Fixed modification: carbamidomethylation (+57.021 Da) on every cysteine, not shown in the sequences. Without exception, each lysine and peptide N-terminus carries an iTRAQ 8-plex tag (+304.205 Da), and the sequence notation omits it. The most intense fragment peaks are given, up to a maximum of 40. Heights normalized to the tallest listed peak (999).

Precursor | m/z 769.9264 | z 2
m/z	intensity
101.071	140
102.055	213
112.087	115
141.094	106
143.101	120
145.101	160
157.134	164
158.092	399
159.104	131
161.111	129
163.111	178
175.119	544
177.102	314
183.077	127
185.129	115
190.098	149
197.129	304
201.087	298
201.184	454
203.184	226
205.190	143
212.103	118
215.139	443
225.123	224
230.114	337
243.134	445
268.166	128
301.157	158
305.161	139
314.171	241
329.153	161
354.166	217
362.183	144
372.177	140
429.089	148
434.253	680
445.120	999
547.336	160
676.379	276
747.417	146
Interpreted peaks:
| m/z | ion |
|---|---|
| 175.119 | y1 |
| 434.253 | b1 |
| 547.336 | b2 |
| 676.379 | b3 |
| 747.417 | b4 |
| 158.092 | y1-17 |
| 305.161 | y2-17 |
| 362.183 | y3-17 |
| 314.171 | int. IEA |
| 101.071 | imm. Q |
| 102.055 | imm. E |
| 112.087 | imm. R-17 |
Putative peptide: EIEAITQAGFR
Certainty: almost certain
Monoisotopic mass: 1537.8407 Da | Precursor error: -1.6 ppm | Backbone bonds with an ion: 5 of 10 | Protein: Beta-hexosaminidase subunit alpha (Hexa, Q641X3) | Position in protein: 402-412 | Neutral mass: 1537.838 Da

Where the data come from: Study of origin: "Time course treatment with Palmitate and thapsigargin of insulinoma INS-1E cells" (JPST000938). The sample analysed here came from Rattus rattus. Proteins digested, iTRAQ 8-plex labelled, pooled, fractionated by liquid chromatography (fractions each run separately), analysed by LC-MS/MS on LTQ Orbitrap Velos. The sample: material: INS-1E insulinoma cells; strain: INS-1E. The digestion used trypsin. The instrument in this experiment was LTQ Orbitrap Velos; ions were fragmented by HCD.